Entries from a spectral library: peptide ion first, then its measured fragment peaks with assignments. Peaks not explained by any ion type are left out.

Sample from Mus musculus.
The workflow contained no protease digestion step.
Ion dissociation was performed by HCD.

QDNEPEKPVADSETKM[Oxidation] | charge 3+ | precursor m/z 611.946
- [101.071, 28.7%] (a1+)
- [102.055, 92.2%] (E immonium)
- [166.053, 52.7%] (y1+)
- [216.098, 18.3%] (a2+)
- [226.082, 29.3%] (b2-H2O+)
- [227.066, 36.0%] (b2-NH3+)
- [230.150, 39.6%] (y2-CH4SO+)
- [244.093, 72.0%] (b2+)
- [294.148, 27.9%] (y2+)
- [341.109, 80.1%] (b3-NH3+)
- [355.197, 68.7%] (internal PEK)
- [358.136, 14.0%] (b3+)
- [383.192, 17.6%] (internal PVAD)
- [395.196, 41.8%] (y3+)
- [469.168, 33.5%] (b4-H2O+)
- [470.152, 34.3%] (b4-NH3+)
- [487.178, 17.7%] (b4+)
- [497.231, 37.7%] (y9++)
- [524.238, 12.8%] (y4+)
- [561.279, 26.8%] (y10++)
- [605.940, 91.4%] (p-H2O+++)
- [674.327, 100.0%] (y12++)
- [695.263, 21.2%] (b6-H2O+)
- [726.297, 43.2%] (y6+)
- [729.843, 13.5%] (y13-H2O++)
- [795.869, 16.3%] (y14++)
- [796.371, 21.2%] (y14++ isotope)
- [797.334, 61.7%] (y7+)
- [823.357, 19.6%] (b7-H2O+)
- [929.458, 16.6%] (y9-CH4SO+)
- [993.455, 61.9%] (y9+)
Reliability: very strong

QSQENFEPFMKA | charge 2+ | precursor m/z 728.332
- [104.054, 12.2%] (M immonium)
- [120.081, 17.5%] (F immonium)
- [188.103, 10.4%] (a2+)
- [198.088, 24.7%] (b2-H2O+)
- [199.072, 13.5%] (b2-NH3+)
- [201.124, 16.4%] (y2-NH3+)
- [216.098, 24.0%] (b2+)
- [217.134, 16.2%] (internal PF-CO)
- [218.150, 76.5%] (y2+)
- [245.129, 34.5%] (internal PF)
- [258.109, 15.8%] (internal QE)
- [260.143, 35.8%] (internal MK)
- [277.119, 5.9%] (internal FE)
- [326.146, 10.9%] (b3-H2O+)
- [327.130, 33.4%] (b3-NH3+)
- [344.157, 7.7%] (b3+)
- [349.191, 30.2%] (y3+)
- [376.170, 21.7%] (internal PFM)
- [391.162, 7.7%] (internal ENF)
- [455.189, 8.3%] (b4-H2O+)
- [456.173, 12.3%] (b4-NH3+)
- [496.260, 7.6%] (y4+)
- [504.265, 22.9%] (internal PFMK)
- [569.232, 6.3%] (b5-H2O+)
- [570.216, 9.1%] (b5-NH3+)
- [593.313, 100.0%] (y5+)
- [704.345, 15.6%] (y6-H2O+)
- [716.301, 7.8%] (b6-H2O+)
- [717.284, 24.4%] (b6-NH3+)
- [719.328, 29.4%] (p-H2O++)
- [722.356, 13.0%] (y6+)
- [845.344, 28.3%] (b7-H2O+)
- [869.424, 12.5%] (y7+)
- [983.467, 17.3%] (y8+)
- [1089.465, 13.8%] (b9-H2O+)
- [1112.510, 13.2%] (y9+)
- [1220.506, 8.1%] (b10-H2O+)
Reliability: very strong

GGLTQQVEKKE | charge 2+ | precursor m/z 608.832
- [130.050, 33.7%] (y1-H2O+)
- [148.061, 22.0%] (y1+)
- [200.140, 14.1%] (a3+)
- [228.135, 71.9%] (b3+)
- [258.145, 15.8%] (y2-H2O+)
- [276.156, 100.0%] (y2+)
- [311.172, 39.8%] (b4-H2O+)
- [329.183, 62.6%] (b4+)
- [358.173, 14.0%] (internal TQQ)
- [386.241, 18.4%] (y3-H2O+)
- [404.251, 81.4%] (y3+)
- [439.231, 21.0%] (b5-H2O+)
- [457.242, 21.8%] (b5+)
- [495.268, 69.3%] (y8++)
- [515.284, 14.8%] (y4-H2O+)
- [533.294, 34.5%] (y4+)
- [551.810, 20.2%] (y9++)
- [599.826, 42.4%] (p-H2O++)
- [632.363, 33.5%] (y5+)
- [684.369, 15.6%] (b7+)
- [743.393, 18.6%] (y6-NH3+)
- [760.421, 33.2%] (y6+)
- [871.452, 21.5%] (y7-NH3+)
- [888.480, 23.8%] (y7+)
- [989.525, 31.1%] (y8+)
Reliability: very strong

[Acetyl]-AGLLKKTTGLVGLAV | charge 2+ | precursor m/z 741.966
- [114.056, 5.8%] (b1+)
- [118.087, 4.8%] (y1+)
- [171.077, 5.7%] (b2+)
- [171.113, 14.9%] (y2-H2O+)
- [185.129, 8.0%] (internal LA)
- [189.124, 27.1%] (y2+)
- [242.150, 13.8%] (internal GLA)
- [242.187, 5.1%] (internal LK)
- [256.166, 46.9%] (a3+)
- [270.182, 8.6%] (internal GLV)
- [272.161, 6.0%] (internal TGL)
- [284.161, 100.0%] (b3+)
- [341.219, 7.5%] (y4-H2O+)
- [397.245, 21.2%] (b4+)
- [458.298, 3.2%] (y5+)
- [534.844, 5.4%] (y11-H2O++)
- [582.362, 6.1%] (b12-H2O++)
- [591.367, 3.3%] (b12++)
- [591.386, 3.1%] (y12-H2O++)
- [638.904, 7.0%] (b13-H2O++)
- [647.909, 4.7%] (b13++)
- [653.436, 3.8%] (b6+)
- [674.423, 5.8%] (b14-H2O++)
- [683.427, 3.7%] (b14++)
- [732.963, 3.5%] (p-H2O++)
- [754.484, 3.2%] (b7+)
- [1025.637, 7.1%] (b10+)
- [1086.691, 3.1%] (y11+)
- [1124.705, 5.9%] (b11+)
- [1181.722, 3.9%] (b12+)
Reliability: very strong